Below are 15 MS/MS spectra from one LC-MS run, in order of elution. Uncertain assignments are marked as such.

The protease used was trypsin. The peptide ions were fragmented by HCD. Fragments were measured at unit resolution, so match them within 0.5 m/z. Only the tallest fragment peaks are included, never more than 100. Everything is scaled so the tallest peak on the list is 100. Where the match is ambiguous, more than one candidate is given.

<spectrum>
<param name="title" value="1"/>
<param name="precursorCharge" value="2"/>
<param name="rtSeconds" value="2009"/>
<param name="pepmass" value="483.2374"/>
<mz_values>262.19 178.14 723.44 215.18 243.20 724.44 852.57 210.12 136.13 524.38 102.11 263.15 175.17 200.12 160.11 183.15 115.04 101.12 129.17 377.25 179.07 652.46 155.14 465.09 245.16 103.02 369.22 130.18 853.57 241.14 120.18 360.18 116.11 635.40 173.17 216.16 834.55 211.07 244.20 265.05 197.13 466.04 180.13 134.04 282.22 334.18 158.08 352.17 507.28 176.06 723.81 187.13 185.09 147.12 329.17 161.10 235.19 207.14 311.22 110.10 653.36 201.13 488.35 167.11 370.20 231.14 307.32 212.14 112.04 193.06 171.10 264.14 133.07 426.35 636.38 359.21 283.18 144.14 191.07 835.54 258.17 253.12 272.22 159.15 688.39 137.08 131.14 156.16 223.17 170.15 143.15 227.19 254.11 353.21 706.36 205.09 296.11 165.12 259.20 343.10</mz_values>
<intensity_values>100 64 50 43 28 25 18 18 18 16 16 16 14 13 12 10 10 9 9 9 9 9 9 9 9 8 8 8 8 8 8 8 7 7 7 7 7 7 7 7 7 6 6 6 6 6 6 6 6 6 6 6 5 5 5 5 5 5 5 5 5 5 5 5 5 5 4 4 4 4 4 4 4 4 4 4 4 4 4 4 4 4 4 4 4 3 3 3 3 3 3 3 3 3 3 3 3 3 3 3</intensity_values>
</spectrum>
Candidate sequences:
* LEAQFDSR, very high, 99%
Order not shown by the fragments: none
Fragment assignments:
ion	m/z
y1	175.17
y2	262.19
y3	377.25
y4	524.38
y5	652.46
y6	723.44
y7	852.57
b2	243.20
y2-NH3	245.16
y3-H2O	359.21
y3-NH3	360.18
y4-NH3	507.28
y5-NH3	635.40
y6-NH3	706.36
a2	215.18
Imm-F	120.18
y5-NH3 M+1	636.38
y5 M+1	653.36
y7 M+1	853.57

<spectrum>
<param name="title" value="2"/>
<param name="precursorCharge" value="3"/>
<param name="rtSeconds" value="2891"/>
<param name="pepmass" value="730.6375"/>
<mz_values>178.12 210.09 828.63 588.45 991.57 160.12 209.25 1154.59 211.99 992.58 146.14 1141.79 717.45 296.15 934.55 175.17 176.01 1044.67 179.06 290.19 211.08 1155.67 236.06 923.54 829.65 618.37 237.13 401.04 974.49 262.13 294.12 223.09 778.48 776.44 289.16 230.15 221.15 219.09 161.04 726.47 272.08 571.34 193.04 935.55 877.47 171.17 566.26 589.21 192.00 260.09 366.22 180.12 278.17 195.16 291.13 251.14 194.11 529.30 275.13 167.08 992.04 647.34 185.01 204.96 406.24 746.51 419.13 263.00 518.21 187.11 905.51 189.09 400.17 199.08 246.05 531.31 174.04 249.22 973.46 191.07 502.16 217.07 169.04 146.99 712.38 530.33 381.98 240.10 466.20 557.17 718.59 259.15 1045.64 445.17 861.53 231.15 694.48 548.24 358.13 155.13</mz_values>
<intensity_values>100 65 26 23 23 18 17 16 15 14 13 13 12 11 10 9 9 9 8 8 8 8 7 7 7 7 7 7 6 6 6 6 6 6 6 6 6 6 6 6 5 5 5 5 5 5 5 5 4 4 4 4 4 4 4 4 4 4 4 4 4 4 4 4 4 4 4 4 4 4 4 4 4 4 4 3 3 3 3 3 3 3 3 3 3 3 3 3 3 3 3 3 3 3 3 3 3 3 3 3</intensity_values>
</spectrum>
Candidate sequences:
* TQQC[+57.0215]EEFIYGGC[+57.0215]EGNQNR, very high, 99%
Order not shown by the fragments: T1-E5, G14-N15, Q16-N17
Fragment assignments:
ion	m/z
y1	175.17
y3^2+	209.25
y5	588.45
y6	717.45
y7	877.47
y8	934.55
y9	991.57
y10	1154.59
b5	647.34
b6	776.44
b7	923.54
b7-H2O	905.51
y6 M+1	718.59
y8 M+1	935.55
y10 M+1	1155.67

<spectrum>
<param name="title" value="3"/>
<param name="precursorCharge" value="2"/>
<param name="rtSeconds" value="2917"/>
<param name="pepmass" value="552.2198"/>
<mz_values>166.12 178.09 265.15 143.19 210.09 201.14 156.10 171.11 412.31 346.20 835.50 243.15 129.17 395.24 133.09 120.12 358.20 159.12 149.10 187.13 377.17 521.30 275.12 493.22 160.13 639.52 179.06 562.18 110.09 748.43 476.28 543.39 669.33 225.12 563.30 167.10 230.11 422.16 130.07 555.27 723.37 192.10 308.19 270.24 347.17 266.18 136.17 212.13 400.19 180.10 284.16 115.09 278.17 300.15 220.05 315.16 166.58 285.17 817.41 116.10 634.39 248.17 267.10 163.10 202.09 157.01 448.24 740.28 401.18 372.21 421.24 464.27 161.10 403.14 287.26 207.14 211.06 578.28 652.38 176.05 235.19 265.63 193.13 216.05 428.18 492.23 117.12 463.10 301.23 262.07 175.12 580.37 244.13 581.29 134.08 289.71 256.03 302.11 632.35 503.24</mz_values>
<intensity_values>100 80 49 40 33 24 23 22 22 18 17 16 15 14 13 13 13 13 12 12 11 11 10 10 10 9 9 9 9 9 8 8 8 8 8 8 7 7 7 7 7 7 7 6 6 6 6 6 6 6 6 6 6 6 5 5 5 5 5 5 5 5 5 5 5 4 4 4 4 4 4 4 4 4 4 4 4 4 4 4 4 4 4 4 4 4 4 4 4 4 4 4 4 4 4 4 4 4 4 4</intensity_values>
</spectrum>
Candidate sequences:
* C[+57.0215]SFC[+57.0215]NAVVM[+15.9949], very high, 99%
Order not shown by the fragments: C1-F3
Fragment assignments:
ion	m/z
y1	166.12
y2	265.15
b3	395.24
b4	555.27
b5	669.33
b6	740.28
y3-H2O	346.20
b2-H2O	230.11
b3-H2O	377.17
a1	133.09
a2	220.05
precursor-H2O^2+	543.39
Imm-F	120.12

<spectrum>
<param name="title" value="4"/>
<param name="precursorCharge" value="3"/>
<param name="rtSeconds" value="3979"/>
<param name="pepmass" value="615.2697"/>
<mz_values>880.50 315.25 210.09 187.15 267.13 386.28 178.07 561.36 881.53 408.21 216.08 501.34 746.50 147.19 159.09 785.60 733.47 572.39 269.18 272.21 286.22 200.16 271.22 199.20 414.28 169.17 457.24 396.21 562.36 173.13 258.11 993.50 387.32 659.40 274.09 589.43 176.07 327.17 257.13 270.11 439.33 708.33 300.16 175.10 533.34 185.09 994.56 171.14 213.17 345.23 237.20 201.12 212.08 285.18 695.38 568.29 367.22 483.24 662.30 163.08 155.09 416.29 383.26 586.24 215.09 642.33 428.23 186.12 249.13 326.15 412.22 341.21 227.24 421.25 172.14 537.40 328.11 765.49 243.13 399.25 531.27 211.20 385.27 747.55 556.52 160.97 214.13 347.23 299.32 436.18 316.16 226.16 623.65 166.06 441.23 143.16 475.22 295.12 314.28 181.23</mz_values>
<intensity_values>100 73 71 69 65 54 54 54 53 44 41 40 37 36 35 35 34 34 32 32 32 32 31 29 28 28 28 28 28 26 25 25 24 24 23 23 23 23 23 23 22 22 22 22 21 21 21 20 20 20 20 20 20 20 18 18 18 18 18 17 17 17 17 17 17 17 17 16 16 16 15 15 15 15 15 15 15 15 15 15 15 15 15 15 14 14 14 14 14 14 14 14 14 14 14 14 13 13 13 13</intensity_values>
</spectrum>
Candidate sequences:
* C[+57.0215]MSSYGRDNSGGRPGSR, very low, 30%
Fragment assignments:
ion	m/z
y1	175.10
y4	416.29
y5	572.39
y14^2+	733.47
b2-H2O	274.09
y6^2+ or b5^2+	315.25

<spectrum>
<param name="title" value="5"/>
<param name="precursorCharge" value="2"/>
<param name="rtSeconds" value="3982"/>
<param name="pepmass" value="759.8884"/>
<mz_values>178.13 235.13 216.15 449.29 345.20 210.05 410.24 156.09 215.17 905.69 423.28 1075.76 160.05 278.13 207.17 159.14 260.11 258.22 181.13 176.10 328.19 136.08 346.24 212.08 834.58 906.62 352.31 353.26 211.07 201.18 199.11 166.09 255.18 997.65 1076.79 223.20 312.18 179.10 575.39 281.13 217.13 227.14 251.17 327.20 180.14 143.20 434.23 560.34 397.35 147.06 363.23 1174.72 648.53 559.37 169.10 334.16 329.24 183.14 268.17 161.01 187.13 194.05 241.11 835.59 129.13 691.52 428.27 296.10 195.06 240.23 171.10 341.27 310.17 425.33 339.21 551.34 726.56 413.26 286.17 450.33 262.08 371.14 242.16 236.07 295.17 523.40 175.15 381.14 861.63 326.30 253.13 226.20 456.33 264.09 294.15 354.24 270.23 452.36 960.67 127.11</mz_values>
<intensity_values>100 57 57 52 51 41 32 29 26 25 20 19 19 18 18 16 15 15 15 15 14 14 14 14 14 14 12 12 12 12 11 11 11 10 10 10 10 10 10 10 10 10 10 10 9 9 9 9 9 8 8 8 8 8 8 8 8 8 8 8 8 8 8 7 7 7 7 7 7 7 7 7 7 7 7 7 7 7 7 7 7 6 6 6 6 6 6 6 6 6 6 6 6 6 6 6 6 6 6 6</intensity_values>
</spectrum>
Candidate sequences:
* SQEVGIAWAQPHPV, very high, 99%
Order not shown by the fragments: S1-Q2, G5-A7, A9-Q10, P13-V14
Fragment assignments:
ion	m/z
y2	215.17
y3	352.31
y4	449.29
y6	648.53
y7	834.58
y10	1075.76
y11	1174.72
b2	216.15
b3	345.20
y3-H2O	334.16
y5-H2O	559.37
y5-NH3	560.34
b2-NH3	199.11
b3-H2O	327.20
b3-NH3	328.19
Imm-W	159.14
y4 M+1	450.33
y7 M+1	835.59
y10 M+1	1076.79

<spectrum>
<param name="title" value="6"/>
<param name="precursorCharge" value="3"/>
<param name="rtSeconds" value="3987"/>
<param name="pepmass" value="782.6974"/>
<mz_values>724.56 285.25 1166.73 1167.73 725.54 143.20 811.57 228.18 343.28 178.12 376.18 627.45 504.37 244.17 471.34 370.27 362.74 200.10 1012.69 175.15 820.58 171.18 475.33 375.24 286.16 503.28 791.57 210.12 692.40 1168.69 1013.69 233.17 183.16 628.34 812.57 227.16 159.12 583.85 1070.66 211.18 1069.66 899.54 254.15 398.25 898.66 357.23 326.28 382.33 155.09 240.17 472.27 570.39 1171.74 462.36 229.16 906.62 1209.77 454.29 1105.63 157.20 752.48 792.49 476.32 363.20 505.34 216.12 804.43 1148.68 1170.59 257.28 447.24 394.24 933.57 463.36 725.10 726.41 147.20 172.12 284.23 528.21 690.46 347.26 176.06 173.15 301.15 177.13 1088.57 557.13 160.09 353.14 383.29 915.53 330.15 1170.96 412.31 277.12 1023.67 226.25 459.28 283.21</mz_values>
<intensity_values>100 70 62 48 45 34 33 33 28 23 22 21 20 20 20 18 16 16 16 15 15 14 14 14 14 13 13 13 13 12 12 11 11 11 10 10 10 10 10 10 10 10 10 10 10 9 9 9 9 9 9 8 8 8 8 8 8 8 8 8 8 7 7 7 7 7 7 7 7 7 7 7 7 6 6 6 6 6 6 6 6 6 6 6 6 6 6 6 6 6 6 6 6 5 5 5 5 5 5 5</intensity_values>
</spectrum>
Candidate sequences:
* [+57.0215]-IGFEWNEDGAGTNSSPGVQPAR, high, 85%
Order not shown by the fragments: D8-G9, G11-T12, P20-A21
Fragment assignments:
ion	m/z
y1	175.15
y3	343.28
y4	471.34
y5	570.39
y6	627.45
y7	724.56
y7^2+	362.74
y8	811.57
y9	898.66
y10	1012.69
y12	1170.59
b1	171.18
b2	228.18
b3	375.24
b4	504.37
b5	690.46
b6	804.43
b7	933.57
b9	1105.63
y1-H2O	157.20
y3-NH3	326.28
y4-NH3	454.29
b3-H2O	357.23
b7-H2O	915.53
a1	143.20
a3	347.26
Imm-W	159.12
y4 M+1	472.27
b4 M+1	505.34
y6 M+1	628.34
y8 M+1	812.57
y10 M+1	1013.69

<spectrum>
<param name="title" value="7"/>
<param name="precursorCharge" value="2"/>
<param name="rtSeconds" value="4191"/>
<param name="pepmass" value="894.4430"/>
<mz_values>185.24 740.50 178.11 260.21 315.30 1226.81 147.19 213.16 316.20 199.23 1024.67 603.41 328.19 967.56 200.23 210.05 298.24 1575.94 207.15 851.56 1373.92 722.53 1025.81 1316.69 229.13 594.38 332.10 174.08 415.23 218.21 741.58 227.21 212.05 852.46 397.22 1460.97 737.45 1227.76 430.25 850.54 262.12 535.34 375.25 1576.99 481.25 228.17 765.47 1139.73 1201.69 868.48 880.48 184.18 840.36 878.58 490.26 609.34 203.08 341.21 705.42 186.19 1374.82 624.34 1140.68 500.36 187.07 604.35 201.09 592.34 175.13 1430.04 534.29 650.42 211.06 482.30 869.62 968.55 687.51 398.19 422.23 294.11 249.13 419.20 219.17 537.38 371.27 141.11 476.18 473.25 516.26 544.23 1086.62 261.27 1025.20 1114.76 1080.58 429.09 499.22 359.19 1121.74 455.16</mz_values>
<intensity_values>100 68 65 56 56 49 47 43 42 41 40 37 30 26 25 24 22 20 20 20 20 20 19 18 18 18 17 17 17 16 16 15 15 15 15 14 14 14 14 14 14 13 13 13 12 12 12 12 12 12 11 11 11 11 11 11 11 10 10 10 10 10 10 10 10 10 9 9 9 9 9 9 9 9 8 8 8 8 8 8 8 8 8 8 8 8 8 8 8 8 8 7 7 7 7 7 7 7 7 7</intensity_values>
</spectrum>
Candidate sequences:
* VLDSFSN[+0.9840]GVQHLDDLK, very high, 99%
Order not shown by the fragments: V1-L2
Fragment assignments:
ion	m/z
y1	147.19
y2	260.21
y3	375.25
y4	490.26
y5	603.41
y6	740.50
y7	868.48
y8	967.56
y9	1024.67
y10	1139.73
y11	1226.81
y12	1373.92
y12^2+	687.51
y13	1460.97
y14	1575.94
b2	213.16
b3	328.19
b4	415.23
y4-NH3	473.25
y7-H2O	850.54
y7-NH3	851.56
y10-H2O	1121.74
b4-H2O	397.22
b5-H2O	544.23
a2	185.24
a5	534.29
y5 M+1	604.35
y6 M+1	741.58
y7 M+1	869.62
y8 M+1	968.55
y10 M+1	1140.68
y11 M+1	1227.76
y12 M+1	1374.82
y14 M+1	1576.99

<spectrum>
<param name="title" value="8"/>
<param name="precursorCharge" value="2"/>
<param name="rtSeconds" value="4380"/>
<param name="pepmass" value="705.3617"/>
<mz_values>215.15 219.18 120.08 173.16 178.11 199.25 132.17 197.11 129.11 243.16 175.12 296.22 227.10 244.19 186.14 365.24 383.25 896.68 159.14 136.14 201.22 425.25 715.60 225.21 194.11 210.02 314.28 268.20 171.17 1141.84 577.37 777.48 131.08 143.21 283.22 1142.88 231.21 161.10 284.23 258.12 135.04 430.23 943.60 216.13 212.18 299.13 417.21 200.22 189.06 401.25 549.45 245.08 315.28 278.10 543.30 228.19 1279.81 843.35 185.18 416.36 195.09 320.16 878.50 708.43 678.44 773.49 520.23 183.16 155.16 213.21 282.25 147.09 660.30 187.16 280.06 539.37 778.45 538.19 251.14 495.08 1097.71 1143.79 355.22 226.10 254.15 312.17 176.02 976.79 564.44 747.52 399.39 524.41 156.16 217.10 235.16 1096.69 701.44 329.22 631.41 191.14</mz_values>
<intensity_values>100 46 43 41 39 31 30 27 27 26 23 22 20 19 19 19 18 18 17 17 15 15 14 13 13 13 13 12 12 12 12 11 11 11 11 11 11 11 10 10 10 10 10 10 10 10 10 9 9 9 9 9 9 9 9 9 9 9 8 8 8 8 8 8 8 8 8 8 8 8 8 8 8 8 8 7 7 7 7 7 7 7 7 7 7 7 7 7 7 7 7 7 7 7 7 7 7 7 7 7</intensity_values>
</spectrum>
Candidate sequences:
* ELASLGKEDFTSL, very high, 99%
Order not shown by the fragments: E1-L2, G6-D9
Fragment assignments:
ion	m/z
y1	132.17
y2	219.18
y3	320.16
y8	896.68
y10	1096.69
b2	243.16
b3	314.28
b4	401.25
b9	943.60
y2-H2O	201.22
y5-H2O	564.44
y8-H2O	878.50
b2-H2O	225.21
b3-H2O	296.22
b4-H2O	383.25
a2	215.15
Imm-F	120.08

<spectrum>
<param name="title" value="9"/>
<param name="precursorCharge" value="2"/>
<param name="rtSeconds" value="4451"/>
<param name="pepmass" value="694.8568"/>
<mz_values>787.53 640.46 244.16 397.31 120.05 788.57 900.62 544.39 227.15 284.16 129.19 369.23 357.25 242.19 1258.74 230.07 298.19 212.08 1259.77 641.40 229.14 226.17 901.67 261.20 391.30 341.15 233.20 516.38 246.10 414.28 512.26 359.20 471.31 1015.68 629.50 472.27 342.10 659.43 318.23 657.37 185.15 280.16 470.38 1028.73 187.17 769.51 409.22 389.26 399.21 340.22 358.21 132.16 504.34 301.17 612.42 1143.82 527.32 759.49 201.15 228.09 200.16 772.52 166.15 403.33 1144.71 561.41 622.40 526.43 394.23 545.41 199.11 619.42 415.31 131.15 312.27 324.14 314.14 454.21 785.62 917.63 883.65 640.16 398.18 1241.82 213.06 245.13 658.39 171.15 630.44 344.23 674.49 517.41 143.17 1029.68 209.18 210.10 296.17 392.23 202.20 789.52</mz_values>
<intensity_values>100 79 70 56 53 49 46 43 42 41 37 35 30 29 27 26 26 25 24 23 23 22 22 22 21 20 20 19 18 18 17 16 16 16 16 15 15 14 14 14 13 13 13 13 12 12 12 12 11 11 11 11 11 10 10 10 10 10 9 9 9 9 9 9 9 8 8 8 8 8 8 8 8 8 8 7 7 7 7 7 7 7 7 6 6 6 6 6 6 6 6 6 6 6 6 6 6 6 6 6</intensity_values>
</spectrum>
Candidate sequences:
* KDPEGLFLQDNI, very high, 99%
Order not shown by the fragments: K1-D2
Fragment assignments:
ion	m/z
y1	132.16
y2	246.10
b2	244.16
b3	341.15
b4	470.38
b5	527.32
b6	640.46
b7	787.53
b8	900.62
b9	1028.73
b10	1143.82
y2-NH3	229.14
y3-NH3	344.23
y4-H2O	471.31
b2-H2O	226.17
b2-NH3	227.15
b3-NH3	324.14
b6-H2O	622.40
b7-H2O	769.51
b8-NH3	883.65
Imm-F	120.05
b6 M+1	641.40
b7 M+1	788.57
b8 M+1	901.67
b9 M+1	1029.68
b10 M+1	1144.71

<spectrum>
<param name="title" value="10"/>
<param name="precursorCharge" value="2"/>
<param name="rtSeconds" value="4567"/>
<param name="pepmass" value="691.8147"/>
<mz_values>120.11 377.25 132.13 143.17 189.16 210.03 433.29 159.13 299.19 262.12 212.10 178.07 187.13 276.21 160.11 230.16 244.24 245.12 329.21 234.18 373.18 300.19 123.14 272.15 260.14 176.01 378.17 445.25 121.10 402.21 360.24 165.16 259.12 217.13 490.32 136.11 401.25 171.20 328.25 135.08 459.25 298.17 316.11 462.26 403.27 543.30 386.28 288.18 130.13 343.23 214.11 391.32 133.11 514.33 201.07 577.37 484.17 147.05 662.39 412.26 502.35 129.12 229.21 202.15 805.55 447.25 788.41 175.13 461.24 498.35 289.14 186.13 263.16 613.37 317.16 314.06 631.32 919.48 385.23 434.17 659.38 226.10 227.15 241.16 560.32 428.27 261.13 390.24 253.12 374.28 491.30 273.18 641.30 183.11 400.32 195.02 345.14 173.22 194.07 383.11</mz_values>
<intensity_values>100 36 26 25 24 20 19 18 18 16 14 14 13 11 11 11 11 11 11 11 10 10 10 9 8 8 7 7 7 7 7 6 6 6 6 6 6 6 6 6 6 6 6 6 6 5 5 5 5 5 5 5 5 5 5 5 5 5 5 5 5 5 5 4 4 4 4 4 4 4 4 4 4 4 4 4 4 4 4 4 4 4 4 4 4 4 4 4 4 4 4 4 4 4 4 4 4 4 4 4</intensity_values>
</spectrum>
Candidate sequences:
* FNDLGEENFQGL, very high, 99%
Order not shown by the fragments: F1-N2, G5-N8, F9-Q10
Fragment assignments:
ion	m/z
y1	132.13
y2	189.16
b2	262.12
b3	377.25
b4	490.32
b8	919.48
y3-H2O	299.19
b2-H2O	244.24
b3-NH3	360.24
b6-NH3	659.38
b7-NH3	788.41
a2	234.18
a4	462.26
b3 M+1	378.17

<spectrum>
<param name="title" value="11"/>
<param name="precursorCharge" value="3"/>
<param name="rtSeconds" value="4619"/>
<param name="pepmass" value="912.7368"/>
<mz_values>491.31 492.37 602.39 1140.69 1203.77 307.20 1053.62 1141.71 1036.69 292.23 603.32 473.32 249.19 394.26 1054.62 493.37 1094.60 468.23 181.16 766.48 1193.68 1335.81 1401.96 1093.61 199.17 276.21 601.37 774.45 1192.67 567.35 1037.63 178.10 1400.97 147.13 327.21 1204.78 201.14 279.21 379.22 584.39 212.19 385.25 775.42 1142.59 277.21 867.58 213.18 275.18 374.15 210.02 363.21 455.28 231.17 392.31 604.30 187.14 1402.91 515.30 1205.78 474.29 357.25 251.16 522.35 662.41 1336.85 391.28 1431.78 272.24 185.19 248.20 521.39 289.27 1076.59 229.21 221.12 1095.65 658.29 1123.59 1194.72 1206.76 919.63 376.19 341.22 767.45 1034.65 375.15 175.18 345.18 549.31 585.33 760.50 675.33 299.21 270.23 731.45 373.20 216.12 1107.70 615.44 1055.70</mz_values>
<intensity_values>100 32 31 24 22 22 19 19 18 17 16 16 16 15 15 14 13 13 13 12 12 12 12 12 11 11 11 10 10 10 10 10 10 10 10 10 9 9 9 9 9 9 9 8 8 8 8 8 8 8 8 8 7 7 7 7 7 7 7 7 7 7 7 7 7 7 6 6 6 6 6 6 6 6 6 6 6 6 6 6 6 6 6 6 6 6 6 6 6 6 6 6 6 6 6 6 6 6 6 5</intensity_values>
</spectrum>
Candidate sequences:
* VEGDNC[+57.0215]VFDGVIYQSGETFQPSC[+57.0215]K, very high, 99%
Order not shown by the fragments: V1-E2, G3-N5, F8-G10, Y13-Q14, G16-E17, F19-Q20
Fragment assignments:
ion	m/z
y1	147.13
y2	307.20
y3	394.26
y4	491.31
y6	766.48
y7	867.58
y9	1053.62
y10	1140.69
y12	1431.78
b2	229.21
b5	515.30
b6	675.33
b7	774.45
b10	1093.61
b11	1192.67
y2-H2O	289.27
y3-H2O	376.19
y4-H2O	473.32
y5-H2O	601.37
y5-NH3	602.39
b10-NH3	1076.59
y4 M+1	492.37
y5-NH3 M+1	603.32
y6 M+1	767.45
y9 M+1	1054.62
y10 M+1	1141.71

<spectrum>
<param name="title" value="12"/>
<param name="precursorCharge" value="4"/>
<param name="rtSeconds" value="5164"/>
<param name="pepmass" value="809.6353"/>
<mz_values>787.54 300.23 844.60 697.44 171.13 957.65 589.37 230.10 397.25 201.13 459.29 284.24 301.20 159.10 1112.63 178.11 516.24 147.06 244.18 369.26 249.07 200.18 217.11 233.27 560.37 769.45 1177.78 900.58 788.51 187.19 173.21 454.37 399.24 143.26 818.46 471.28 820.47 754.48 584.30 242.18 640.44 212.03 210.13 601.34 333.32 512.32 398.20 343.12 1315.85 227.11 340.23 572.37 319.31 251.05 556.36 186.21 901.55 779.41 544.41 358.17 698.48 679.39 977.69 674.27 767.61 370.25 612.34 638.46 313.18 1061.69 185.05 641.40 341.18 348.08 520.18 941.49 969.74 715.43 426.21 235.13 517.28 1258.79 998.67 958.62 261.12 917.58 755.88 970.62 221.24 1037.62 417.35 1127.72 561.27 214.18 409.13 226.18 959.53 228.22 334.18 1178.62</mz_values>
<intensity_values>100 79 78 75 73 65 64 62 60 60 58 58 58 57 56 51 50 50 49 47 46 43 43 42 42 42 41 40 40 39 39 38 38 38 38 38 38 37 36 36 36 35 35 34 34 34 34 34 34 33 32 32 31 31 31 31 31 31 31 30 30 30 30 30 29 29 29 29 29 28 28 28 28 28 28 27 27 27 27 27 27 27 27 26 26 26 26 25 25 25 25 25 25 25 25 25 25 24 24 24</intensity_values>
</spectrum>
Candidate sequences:
* [+57.0215]-KDPEGLFLQDNIVAEFSVDENGHM[+15.9949]SATAK, low, 60%
* KDPE[+57.0215]GLFLQDNIVAEFSVDENGHM[+15.9949]SATAK, very low, 5%
Positional isomers that this scan does not fully resolve.
Fragment assignments for the first candidate:
ion	m/z
y1	147.06
y3	319.31
y8	818.46
y10	1061.69
y12^2+	638.46
b1	186.21
b5	584.30
b6	697.44
b7	844.60
b8	957.65
b6-H2O or y19^3+	679.39
b6 M+1	698.48
b8 M+1	958.62

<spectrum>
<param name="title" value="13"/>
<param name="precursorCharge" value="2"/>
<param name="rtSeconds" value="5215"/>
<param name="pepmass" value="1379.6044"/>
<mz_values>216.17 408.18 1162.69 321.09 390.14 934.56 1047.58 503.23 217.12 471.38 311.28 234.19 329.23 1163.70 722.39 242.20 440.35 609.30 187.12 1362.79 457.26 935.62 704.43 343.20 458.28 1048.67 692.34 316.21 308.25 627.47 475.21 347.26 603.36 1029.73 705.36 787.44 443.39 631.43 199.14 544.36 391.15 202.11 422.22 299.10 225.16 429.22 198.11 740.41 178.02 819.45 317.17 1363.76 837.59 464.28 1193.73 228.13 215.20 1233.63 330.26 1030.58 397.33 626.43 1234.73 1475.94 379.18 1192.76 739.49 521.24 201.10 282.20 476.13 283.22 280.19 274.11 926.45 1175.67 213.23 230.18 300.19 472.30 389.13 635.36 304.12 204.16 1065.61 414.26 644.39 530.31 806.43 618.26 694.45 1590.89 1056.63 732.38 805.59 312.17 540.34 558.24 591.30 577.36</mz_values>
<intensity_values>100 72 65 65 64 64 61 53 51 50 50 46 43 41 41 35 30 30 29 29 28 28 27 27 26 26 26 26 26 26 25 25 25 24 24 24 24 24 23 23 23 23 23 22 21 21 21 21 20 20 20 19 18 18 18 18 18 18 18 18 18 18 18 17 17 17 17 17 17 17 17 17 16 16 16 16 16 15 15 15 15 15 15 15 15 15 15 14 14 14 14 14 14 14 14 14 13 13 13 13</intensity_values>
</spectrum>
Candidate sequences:
* C[+57.0215]C[+57.0215]SINSPPLYC[+57.0215]SSEIDAEINTLQS, high, 90%
Order not shown by the fragments: P8-Y10, C11-T21, Q23-S24
Fragment assignments:
ion	m/z
y2	234.19
y3	347.26
b2	321.09
b3	408.18
b4	521.24
b5	635.36
b6	722.39
b7	819.45
b10	1192.76
y5-H2O	544.36
y7-NH3	787.44
b3-H2O	390.14
b4-H2O	503.23
b5-NH3	618.26
b6-H2O	704.43
b10-NH3	1175.67
b3-H2O M+1	391.15

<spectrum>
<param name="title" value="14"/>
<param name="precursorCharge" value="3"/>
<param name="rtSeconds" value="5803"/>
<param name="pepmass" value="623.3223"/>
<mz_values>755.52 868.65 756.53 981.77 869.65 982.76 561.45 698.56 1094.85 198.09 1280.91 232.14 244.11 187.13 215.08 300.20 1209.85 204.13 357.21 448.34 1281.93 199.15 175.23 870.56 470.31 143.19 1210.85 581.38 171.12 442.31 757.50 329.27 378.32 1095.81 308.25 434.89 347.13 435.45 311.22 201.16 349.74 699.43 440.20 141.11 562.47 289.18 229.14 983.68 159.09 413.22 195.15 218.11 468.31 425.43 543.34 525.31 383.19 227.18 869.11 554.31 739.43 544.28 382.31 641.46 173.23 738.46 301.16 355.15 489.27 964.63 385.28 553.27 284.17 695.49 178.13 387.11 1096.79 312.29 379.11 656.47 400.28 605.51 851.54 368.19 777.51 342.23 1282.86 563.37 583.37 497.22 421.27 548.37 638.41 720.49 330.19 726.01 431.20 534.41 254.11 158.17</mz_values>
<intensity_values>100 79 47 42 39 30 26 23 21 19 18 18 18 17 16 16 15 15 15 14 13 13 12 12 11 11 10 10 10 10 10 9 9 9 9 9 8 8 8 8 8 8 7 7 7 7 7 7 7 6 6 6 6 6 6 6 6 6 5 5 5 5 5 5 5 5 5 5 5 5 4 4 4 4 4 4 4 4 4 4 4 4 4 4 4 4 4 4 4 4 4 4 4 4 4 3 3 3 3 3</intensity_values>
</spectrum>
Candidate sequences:
* AC[+57.0215]GEGLADLIIGHLC[+57.0215]IR, very high, 99%
Order not shown by the fragments: A1-C2, E4-L6, C15-I16
Fragment assignments:
ion	m/z
y1	175.23
y3	448.34
y4	561.45
y5	698.56
y6	755.52
y6^2+	378.32
y7	868.65
y7^2+	434.89
y8	981.77
y9	1094.85
y10	1209.85
y10^2+	605.51
y11	1280.91
b2	232.14
b3	289.18
b4-H2O	400.28
y4 M+1	562.47
y5 M+1	699.43
y6 M+1	756.53
y8 M+1	982.76
y9 M+1	1095.81
y10 M+1	1210.85
y11 M+1	1281.93

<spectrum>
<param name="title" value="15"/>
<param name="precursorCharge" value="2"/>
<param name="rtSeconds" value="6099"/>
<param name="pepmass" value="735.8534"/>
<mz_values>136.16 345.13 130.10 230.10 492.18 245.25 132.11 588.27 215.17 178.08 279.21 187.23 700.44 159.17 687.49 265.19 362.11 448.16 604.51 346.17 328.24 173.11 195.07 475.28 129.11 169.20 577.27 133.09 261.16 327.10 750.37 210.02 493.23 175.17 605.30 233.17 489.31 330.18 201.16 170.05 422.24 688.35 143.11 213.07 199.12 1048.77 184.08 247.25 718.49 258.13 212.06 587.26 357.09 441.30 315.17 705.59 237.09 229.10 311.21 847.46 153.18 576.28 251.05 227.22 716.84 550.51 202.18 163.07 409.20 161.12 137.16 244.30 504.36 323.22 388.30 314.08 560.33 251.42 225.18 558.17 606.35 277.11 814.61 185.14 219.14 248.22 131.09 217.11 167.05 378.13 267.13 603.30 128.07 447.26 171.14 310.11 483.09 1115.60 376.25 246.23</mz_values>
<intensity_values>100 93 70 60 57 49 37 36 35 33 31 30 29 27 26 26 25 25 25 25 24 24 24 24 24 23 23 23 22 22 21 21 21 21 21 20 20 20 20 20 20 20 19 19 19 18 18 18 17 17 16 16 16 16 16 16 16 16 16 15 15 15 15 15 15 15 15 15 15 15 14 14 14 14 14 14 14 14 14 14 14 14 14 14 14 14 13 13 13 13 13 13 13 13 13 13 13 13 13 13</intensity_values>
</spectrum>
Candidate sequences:
* NDDFIELDYTIL, very high, 99%
Order not shown by the fragments: N1-D2, E6-L7, D8-T10
Fragment assignments:
ion	m/z
y1	132.11
y2	245.25
b2	230.10
b3	345.13
b4	492.18
b5	605.30
b7	847.46
y2-H2O	227.22
b2-H2O	212.06
b2-NH3	213.07
b3-H2O	327.10
b5-H2O	587.26
b5-NH3	588.27
a5	577.27
y3-H2O or b3-NH3	328.24
Imm-Y	136.16
b4 M+1	493.23